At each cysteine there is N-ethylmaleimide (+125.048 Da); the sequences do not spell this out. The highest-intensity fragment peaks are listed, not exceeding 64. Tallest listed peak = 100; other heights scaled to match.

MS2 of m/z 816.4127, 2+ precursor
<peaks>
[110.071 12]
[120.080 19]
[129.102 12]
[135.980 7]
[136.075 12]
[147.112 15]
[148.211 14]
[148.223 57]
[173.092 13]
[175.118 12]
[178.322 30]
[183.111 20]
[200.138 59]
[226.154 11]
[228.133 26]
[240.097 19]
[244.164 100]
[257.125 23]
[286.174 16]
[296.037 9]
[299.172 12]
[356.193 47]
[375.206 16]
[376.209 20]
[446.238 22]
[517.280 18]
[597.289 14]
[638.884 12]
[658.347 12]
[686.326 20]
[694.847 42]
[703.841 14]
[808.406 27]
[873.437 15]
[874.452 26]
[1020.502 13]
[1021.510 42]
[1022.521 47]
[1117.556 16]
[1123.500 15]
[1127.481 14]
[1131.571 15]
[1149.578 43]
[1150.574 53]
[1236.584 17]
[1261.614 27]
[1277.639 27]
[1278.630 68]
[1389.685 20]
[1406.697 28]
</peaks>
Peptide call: NLQQQFENLAAMPK (prob. 99%)
Modified residues: none
Molecular formula: C71H114N20O22S
Calculated mass: 1630.8137 Da
Precursor error: -1.8 ppm
Intensity explained: 32%
Bond coverage: 9 of 13
Organism: Rhodotorula toruloides
Measured neutral mass: 1630.811 Da
Peak assignments: immonium F = 120.080, y1-H2O = 129.102, y1 = 147.112, a2 = 200.138, y2-H2O = 226.154, b2 = 228.133, y2 = 244.164, int. NLA = 299.172, b3 = 356.193, y3 = 375.206, y4 = 446.238, y5 = 517.280, y8 = 873.437, y9 = 1020.502, y10-NH3 = 1131.571

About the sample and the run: Species listed for the study: Yarrowia lipolytica and Rhodotorula toruloides. Conditions of this sample: strain: IFO0880; material: cells; method: label-free data-dependent acquisition, Orbitrap Fusion Lumos. Protein cleavage by trypsin. The fragmentation method was HCD.